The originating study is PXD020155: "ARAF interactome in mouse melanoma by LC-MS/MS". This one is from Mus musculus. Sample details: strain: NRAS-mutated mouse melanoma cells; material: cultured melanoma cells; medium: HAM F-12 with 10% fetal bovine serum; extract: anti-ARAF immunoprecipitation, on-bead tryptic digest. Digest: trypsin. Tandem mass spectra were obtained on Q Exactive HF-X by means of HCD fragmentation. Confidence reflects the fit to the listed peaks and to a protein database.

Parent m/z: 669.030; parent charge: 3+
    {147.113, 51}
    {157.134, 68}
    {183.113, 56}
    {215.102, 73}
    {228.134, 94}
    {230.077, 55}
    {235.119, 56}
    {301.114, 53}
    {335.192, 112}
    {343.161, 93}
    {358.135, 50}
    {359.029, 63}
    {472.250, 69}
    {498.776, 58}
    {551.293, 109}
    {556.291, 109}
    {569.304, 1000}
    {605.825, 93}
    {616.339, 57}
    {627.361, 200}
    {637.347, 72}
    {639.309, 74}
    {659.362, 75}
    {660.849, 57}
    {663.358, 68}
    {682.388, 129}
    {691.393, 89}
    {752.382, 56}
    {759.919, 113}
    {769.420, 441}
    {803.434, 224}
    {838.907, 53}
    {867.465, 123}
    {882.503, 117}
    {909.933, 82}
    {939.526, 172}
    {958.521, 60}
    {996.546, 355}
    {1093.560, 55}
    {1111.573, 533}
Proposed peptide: SALQSHQPVARPVAMGLSR (0.90)
Modified residues: none
Explained intensity: 18%
Cleavages seen: 6 of 18
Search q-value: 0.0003
From protein: PHD and RING finger domain-containing protein 1 (Phrf1, A6H619)
Protein positions: 469-487
Organism: Mus musculus
Measured neutral mass: 2004.068 Da
Peak identities: 616.339: y17 3+, 627.361: y12 2+, 663.358: p-NH3 3+, 682.388: y13-H2O 2+, 691.393: y13 2+, 759.919: y14 2+, 803.434: y15 2+, 867.465: y16 2+
Likely co-fragmented peptide: GAVDGGLSIPHSTK (2+), giving 147.113: y1, 228.134: b3, 335.192: y3, 343.161: b4, 472.250: y4, 569.304: y5, 769.420: y7, 882.503: y8, 939.526: y9, 996.546: y10, 1111.573: y11